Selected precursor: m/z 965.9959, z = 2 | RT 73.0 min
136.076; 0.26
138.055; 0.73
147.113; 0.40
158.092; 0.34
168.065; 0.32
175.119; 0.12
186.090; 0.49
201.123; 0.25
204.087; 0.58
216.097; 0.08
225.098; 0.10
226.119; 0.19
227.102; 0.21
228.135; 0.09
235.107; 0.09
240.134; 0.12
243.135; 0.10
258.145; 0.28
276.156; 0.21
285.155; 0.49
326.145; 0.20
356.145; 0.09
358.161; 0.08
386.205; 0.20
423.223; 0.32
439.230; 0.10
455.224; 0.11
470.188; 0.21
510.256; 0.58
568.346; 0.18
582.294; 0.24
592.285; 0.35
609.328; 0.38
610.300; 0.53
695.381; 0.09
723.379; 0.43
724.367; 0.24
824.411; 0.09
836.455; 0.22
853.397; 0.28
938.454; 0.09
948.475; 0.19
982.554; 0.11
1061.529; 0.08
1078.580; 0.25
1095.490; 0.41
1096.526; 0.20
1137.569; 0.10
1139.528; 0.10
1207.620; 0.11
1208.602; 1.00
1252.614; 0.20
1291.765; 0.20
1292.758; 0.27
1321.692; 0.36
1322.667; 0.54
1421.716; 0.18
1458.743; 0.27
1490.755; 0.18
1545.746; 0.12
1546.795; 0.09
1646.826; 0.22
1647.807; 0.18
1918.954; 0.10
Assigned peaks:
147.113,y1 +K
276.156,y2 +E
423.223,y3 +F
510.256,y4 +S
609.328,y5 +V
853.397,y7 +ED
1208.602,y10 +LEI
1321.692,y11 +I
1458.743,y12 +H
1646.826,y14 +TS
186.090,b2 +NA
285.155,b3 +V
386.205,b4 +T
610.300,b6 +SH
723.379,b7 +I
836.455,b8 +L
1078.580,b10 +EI
1207.620,b11 +E
1322.667,b12 +D
1421.716,b13 +V
258.145,y2-H2O
455.224,b5-H2O
592.285,b6-H2O
948.475,b9-NH3
1490.755,b14-H2O
158.092,a2
695.381,a7
201.123,internal-VT
225.098,internal-SH
235.107,internal-SF
243.135,internal-LE
326.145,internal-TSH
358.161,internal-IED
439.230,internal-TSHI
Best candidate: NAVTSHILEIEDVSFEK (0.99)
Modified residues: none; Chemical formula: C85H135N21O30; Backbone bonds with an ion: 14 of 16; Protein: Neurotransmitter-gated ion-channel ligand-binding domain-containing protein (DPMN_069914, A0A9D4BVA7); Protein positions: 189-205; Observed mass: 1929.977 Da

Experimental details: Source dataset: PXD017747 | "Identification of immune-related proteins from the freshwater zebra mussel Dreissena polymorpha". Organism of origin: Dreissena polymorpha. Proteins were cut into peptides with trypsin. The mass spectrometer was Q Exactive HF.